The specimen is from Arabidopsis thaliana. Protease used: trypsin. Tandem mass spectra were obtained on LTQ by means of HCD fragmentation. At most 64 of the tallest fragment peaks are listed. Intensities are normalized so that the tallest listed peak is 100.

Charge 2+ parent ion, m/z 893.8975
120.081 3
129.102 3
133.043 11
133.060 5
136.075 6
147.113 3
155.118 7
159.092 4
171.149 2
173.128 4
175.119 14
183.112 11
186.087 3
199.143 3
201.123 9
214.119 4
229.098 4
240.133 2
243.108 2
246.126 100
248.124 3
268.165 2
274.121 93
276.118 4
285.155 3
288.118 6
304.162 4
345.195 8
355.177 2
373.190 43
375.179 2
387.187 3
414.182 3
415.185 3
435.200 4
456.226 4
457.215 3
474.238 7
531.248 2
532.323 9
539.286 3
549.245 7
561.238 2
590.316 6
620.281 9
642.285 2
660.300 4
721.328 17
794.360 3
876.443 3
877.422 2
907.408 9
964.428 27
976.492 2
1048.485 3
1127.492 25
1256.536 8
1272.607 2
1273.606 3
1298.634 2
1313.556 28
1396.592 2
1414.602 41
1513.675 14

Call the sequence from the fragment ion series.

From precursor m/z 893.8975 and charge 2+, the neutral mass comes to 1785.780 Da.

Stepping through the y ions from the C-terminus, beginning from water plus a proton (19.018):
y1 175.119: +156.101 = R
y2 304.162: +129.043 = E
y3 435.200: +131.038 = M
y4 549.245: +114.045 = N
y5 620.281: +71.036 = A
y6 721.328: +101.047 = T
y7 907.408: +186.080 = W
y8 964.428: +57.020 = G
y9 1127.492: +163.064 = Y
y10 1256.536: +129.044 = E
y11 1313.556: +57.020 = G
y12 1414.602: +101.046 = T
y13 1513.675: +99.073 = V
Difference between MH+ and the last y ion: 273.11 = a gap (could be C(+57.02) + L/I, or S + W, in either order)

For the b series, read from the N-terminus and start from a proton (1.007):
b2 274.121: +273.114 = a gap (could be C(+57.02) + L/I, or S + W, in either order)
b3 373.190: +99.069 = V
b4 474.238: +101.048 = T
b? 660.300: +186.062 = a gap (could be W, or A + D, or E + G, in either order)

Putting the steps together: {273.114}VTGEYGWTANMER. This is not a full sequence.

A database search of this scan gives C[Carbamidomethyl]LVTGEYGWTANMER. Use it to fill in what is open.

C[Carbamidomethyl]L accounts for the 273.114 gap (calc. 273.115).
Total: 1785.781 Da calculated, 1785.780 Da from the precursor.

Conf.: 99%
Fragment ions: {"a1": 133.043, "immonium Y": 136.075, "immonium W": 159.092, "int VT-CO": 173.128, "y1": 175.119, "int VT-H2O": 183.112, "int AN": 186.087, "int VT": 201.123, "a2": 246.126, "b2": 274.121, "int TGE": 288.118, "y2": 304.162, "a3": 345.195, "b3-H2O": 355.177, "b3": 373.190, "int VTGE": 387.187, "y3": 435.200, "b4-H2O": 456.226, "b4": 474.238, "y4": 549.245, "y5": 620.281, "b6-H2O": 642.285, "b6": 660.300, "y6": 721.328, "y7": 907.408, "y8": 964.428, "y9": 1127.492, "y10": 1256.536, "y11": 1313.556, "y12-H2O": 1396.592, "y12": 1414.602, "y13": 1513.675}